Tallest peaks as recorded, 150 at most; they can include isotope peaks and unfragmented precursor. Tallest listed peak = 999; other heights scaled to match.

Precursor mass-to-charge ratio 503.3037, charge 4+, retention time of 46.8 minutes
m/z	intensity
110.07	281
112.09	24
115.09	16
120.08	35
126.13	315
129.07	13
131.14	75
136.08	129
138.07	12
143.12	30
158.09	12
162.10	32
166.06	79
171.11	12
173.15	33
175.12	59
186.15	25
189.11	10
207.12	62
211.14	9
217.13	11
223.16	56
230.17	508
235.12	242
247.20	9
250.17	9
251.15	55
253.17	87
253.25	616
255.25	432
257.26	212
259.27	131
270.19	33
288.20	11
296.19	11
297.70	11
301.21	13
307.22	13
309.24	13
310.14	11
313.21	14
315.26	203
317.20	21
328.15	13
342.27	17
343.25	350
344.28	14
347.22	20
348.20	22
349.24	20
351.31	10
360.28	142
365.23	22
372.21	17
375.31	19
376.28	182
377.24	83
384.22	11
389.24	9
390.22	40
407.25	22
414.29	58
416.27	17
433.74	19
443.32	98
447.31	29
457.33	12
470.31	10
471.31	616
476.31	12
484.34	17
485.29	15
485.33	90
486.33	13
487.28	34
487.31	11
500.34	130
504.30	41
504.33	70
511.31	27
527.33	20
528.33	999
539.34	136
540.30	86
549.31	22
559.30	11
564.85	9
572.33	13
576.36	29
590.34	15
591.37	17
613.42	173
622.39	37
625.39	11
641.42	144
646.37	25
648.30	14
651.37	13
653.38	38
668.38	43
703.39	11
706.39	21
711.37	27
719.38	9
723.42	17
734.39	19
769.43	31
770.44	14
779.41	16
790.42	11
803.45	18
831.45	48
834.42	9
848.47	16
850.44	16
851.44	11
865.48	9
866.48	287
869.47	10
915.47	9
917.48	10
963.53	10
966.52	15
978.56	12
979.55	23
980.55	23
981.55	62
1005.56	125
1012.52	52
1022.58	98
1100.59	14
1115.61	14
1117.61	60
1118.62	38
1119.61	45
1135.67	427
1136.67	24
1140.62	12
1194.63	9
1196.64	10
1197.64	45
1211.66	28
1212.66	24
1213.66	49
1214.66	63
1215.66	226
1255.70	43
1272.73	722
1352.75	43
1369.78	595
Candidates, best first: {"[+229.1629]-IQGIPHLRPTEYK[+229.1629]": "99%"}
Modifications: a TMT 6/10/11-plex tag on the N-terminus and a TMT 6/10/11-plex tag on K13 | Elemental formula: C87[13C]8H154N22[15N]2O23 | Mass error: +1.4 ppm | Intensity explained: 64% | Order taken from the database: none
Interpreted peaks: H immonium (110.07); R-NH3 immonium (112.09); tag reporter (126.13); tag reporter (131.14); Y immonium (136.08); internal GI-CO (143.12); internal GI (171.11); internal PH-CO (207.12); internal IP (211.14); internal HL-CO (223.16); whole tag (230.17); internal PH (235.12); internal HL (251.15); internal LR (270.19); internal PTE-H2O (310.14); a(1)+ (315.26); internal PTE (328.15); b(1)+ (343.25); internal IPH (348.20); y(1)+ (376.28); internal HLR (407.25); y(5)++ (433.74); a(2)+ (443.32); b(2)+ (471.31); a(3)+ (500.34); internal PHLR (504.30); b(3)-NH3+ (511.31); b(3)+ (528.33); y(2)+ (539.34); a(4)+ (613.42); b(4)+ (641.42); y(3)+ (668.38); y(4)+ (769.43); y(11)++ (770.44); y(5)-H2O+ (848.47); y(5)+ (866.48); y(6)-NH3+ (1005.56); y(6)+ (1022.58); y(7)+ (1135.67); y(7)+ M+1 (1136.67); y(8)-NH3+ (1255.70); y(8)+ (1272.73); y(9)-NH3+ (1352.75); y(9)+ (1369.78)

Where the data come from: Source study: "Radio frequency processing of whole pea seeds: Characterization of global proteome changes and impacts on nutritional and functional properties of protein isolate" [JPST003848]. Organism: Lathyrus oleraceus subsp. oleraceus. Recorded for this sample: material: seed protein isolate. The protein sample was treated with trypsin for digestion. The experiment used Q Exactive as its mass spectrometer.